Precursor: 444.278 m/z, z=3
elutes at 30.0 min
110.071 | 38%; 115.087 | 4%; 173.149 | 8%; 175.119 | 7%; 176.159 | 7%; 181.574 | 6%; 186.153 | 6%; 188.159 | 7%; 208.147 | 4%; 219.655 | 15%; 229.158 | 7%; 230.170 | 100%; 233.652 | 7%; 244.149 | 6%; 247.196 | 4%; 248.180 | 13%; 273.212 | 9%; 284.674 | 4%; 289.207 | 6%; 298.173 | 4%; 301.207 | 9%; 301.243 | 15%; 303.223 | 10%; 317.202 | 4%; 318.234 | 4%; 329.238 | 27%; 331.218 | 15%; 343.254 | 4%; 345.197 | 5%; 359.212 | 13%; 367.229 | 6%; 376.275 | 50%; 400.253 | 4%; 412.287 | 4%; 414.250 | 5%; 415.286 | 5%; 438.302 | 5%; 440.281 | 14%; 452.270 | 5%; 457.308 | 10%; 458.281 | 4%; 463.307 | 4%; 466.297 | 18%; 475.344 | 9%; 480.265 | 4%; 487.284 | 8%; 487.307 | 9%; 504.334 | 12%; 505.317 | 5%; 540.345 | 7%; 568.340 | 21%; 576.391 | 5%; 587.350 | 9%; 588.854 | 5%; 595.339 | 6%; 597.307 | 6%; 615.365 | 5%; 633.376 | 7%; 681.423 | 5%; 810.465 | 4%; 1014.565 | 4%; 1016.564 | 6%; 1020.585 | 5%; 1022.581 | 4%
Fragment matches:
ion	m/z
whole tag	230.170
y1	376.275
b3-NH3	568.340
b2-NH3	440.281
y2	504.334
b2	457.308
y2-NH3	487.307
b1	301.207
a1	273.212
y3	633.376
b2^2+	229.158
b4-NH3	681.423
y3-H2O	615.365
b5^2+	414.250
b5-NH3	810.465
b3-NH3^2+	284.674
Proposed sequence: (tmt)-ARQLEQK(tmt), probability 98%
PTMs: a TMT 6/10/11-plex tag on the N-terminus and a TMT 6/10/11-plex tag on K7 | Backbone bonds with an ion: 5 of 6 | Species: Mus musculus | Precursor neutral mass: 1329.812 Da

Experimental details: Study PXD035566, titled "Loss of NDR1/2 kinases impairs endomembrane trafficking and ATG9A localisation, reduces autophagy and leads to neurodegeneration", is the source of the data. The specimen is from Mus musculus. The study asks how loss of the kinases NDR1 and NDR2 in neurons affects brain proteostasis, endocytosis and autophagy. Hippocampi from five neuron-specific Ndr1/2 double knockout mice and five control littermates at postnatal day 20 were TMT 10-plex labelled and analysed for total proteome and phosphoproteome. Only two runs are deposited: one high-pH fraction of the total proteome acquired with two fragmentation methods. Protease for the digest: trypsin. The peptide ions were fragmented by HCD; the mass spectrometer was Orbitrap Eclipse.